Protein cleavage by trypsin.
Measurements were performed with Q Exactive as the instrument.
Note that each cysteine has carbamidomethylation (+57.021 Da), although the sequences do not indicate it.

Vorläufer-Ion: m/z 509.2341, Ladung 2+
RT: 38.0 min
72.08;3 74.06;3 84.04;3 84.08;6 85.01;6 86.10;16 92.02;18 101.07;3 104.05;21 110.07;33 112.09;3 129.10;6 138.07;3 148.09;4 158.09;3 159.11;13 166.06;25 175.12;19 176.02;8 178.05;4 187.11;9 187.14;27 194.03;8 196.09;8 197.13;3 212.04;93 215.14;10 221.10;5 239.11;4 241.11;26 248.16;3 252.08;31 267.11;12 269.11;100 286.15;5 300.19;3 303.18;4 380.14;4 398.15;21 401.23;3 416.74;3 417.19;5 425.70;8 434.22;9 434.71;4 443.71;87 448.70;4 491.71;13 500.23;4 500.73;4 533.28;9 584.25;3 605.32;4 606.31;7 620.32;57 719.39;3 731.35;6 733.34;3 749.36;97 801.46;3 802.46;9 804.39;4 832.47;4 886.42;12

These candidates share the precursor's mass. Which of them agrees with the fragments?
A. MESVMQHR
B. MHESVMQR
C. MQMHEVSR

Chosen: B (MHESVMQR). Series b and y, matched ions: 3 for A, 11 for B and 3 for C.

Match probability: 99%
Marked peaks:
| m/z | ion |
|---|---|
| 269.11 | b2 |
| 749.36 | y6 |
| 443.71 | y7^2+ |
| 620.32 | y5 |
| 110.07 | imm. H |
| 241.11 | a2 |
| 398.15 | b3 |
| 104.05 | imm. M |
| 175.12 | y1 |
| 159.11 | internal SV-CO |
| 267.11 | internal HE |
| 886.42 | y7 |
| 187.11 | internal SV |
| 434.22 | y3 |
| 533.28 | y4 |
| 731.35 | y6-H2O |
| 417.19 | y3-NH3 |
| 286.15 | y2-NH3 |
| 500.73 | parent-H2O^2+ iso1 |
| 434.71 | y7-H2O^2+ |
| 239.11 | internal HE-CO |
| 303.18 | y2 |
| 500.23 | parent-H2O^2+ |
| 380.14 | b3-H2O |
| 101.07 | imm. Q |
| 72.08 | imm. V |
| 584.25 | b5 |
| 112.09 | imm. R-NH3 |
| 84.04 | imm. E-H2O |
| 158.09 | y1-NH3 |